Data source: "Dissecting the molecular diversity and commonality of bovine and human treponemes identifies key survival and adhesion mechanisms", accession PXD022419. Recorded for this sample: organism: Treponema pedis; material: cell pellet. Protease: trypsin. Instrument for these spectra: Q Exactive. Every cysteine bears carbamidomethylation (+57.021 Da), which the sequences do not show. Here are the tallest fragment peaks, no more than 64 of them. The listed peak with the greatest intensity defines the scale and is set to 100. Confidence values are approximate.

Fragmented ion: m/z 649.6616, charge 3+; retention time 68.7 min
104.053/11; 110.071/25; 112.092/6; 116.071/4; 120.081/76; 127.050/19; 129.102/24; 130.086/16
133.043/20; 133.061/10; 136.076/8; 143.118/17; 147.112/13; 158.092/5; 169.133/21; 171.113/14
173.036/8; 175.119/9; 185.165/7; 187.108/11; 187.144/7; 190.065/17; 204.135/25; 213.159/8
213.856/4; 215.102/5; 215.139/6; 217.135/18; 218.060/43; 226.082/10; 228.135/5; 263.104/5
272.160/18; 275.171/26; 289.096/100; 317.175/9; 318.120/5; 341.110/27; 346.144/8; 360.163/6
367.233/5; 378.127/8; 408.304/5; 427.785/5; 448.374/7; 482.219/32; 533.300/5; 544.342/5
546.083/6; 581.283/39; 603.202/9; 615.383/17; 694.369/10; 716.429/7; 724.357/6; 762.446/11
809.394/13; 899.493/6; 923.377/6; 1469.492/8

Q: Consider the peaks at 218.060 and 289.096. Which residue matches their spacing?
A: They sit 71.036 apart, and that matches alanine (A) (residue mass 71.037).

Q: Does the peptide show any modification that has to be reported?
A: Modifications to report: none.

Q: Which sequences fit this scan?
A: CGAVLMVDMAHFAGLVAGK
Assignment confidence: very strong, 99%

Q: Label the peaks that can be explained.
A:
104.05	Imm-M
110.07	Imm-H
120.08	Imm-F
129.10	y1-18
130.09	y1-17
133.04	a1
143.12	int. AV-28
147.11	y1
171.11	int. AV
185.17	int. VL-28
187.11	y2-17
190.07	a2
204.14	y2
213.16	int. VL
215.10	int. VD
218.06	b2
228.14	int. GAV
275.17	y3
289.10	b3
346.14	int. MVD
544.34	y6
615.38	y7
762.45	y8
899.49	y9